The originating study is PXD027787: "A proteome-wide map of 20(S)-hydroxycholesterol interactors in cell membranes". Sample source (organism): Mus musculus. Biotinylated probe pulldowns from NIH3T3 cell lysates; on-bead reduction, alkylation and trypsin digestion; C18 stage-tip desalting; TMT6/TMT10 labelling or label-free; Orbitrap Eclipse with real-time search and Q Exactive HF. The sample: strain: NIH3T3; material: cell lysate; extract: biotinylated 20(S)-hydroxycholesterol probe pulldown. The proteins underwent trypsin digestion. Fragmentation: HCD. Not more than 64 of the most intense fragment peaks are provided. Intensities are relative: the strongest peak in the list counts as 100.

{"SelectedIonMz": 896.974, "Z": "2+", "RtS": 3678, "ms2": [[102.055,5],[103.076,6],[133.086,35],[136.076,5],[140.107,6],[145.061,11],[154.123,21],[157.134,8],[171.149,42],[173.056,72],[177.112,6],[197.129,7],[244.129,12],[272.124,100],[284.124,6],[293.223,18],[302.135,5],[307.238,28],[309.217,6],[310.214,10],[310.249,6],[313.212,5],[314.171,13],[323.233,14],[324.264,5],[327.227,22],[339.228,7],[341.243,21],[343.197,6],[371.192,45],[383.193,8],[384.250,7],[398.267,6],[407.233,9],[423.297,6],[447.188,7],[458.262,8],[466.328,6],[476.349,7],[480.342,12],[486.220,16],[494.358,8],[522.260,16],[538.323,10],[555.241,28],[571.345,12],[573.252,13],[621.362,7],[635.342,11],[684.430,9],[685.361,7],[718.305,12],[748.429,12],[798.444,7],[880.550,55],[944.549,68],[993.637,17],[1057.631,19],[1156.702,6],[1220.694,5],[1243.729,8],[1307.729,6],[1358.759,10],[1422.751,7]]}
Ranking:
  [+43.0058]-EVVDSYLPVILDM[+15.9949]IK (prob. 0.90)
Bonds covered: 11 of 14; Protein: Prosaposin (Psap, Q61207); Residues: 108-122; Neutral mass: 1791.933 Da
Ions assigned: b2 272.124; b1 173.056; y8 944.549; y8-CH4SO 880.550; b3 371.192; b5-H2O 555.241; y9 1057.631; y9-CH4SO 993.637; y4 522.260; b4 486.220; int(VVD) 314.171; b5 573.252; y5-CH4SO 571.345; y6 748.429; b6-H2O 718.305; a2 244.129; a1 145.061; y5 635.342; y12-CH4SO 1358.759; int(PVILD) 538.323; int(LPV) 310.214; y6-CH4SO 684.430; y3 407.233; y11-CH4SO 1243.729; y4-CH4SO 458.262; int(PV) 197.129; int(PVILDM[+15.9949]) 685.361; y12 1422.751; y11 1307.729; y10-CH4SO 1156.702; int(LPVI) 423.297; a3 343.197; int(VDS-H2O) 284.124; imm(E) 102.055; imm(Y) 136.076; int(VDS) 302.135; y10 1220.694